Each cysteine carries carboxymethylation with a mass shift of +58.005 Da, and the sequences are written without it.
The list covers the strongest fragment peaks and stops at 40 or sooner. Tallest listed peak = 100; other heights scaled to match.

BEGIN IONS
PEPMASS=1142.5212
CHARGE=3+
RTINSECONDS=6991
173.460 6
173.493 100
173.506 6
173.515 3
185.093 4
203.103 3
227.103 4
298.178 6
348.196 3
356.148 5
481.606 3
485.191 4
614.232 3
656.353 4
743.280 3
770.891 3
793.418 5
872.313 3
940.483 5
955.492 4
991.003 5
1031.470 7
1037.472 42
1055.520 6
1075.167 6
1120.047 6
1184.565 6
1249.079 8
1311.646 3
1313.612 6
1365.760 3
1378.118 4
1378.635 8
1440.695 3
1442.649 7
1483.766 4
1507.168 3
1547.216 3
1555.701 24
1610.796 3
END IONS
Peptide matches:
- TTIPEEEEEEEEAAEVAVEEELFHQQGAPR 99%
Formula: C145H221N37O59 | Theoretical neutral mass: 3424.5430 Da | Source protein: Lamin-B1 (LMNB1, A0A4X1UHX7) | Protein's organism: Sus scrofa | Neutral mass: 3424.542 Da
Peak annotations:
b2-H2O+ 185.09
b2+ 203.10
b3-H2O+ 298.18
internal PEE 356.15
internal PEEE 485.19
internal PEEEE 614.23
y6+ 656.35
internal PEEEEE 743.28
y7+ 793.42
y8+ 940.48
y17++ 955.49
y18++ 991.00
y27+++ 1037.47
y19++ 1055.52
y28+++ 1075.17
y20++ 1120.05
y21++ 1184.57
y22++ 1249.08
y11+ 1311.65
y23++ 1313.61
y24++ 1378.12
y12+ 1440.70
y25++ 1442.65
y26++ 1507.17
y27-NH3++ 1547.22
y27++ 1555.70
y14+ 1610.80

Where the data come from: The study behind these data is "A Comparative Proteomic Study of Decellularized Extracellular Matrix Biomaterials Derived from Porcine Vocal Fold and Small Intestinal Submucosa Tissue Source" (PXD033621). The sample is from Sus scrofa. Sample details: material: vocal fold; treatment: native (not decellularized). Protease: trypsin. Mass spectrometer used: Orbitrap Fusion.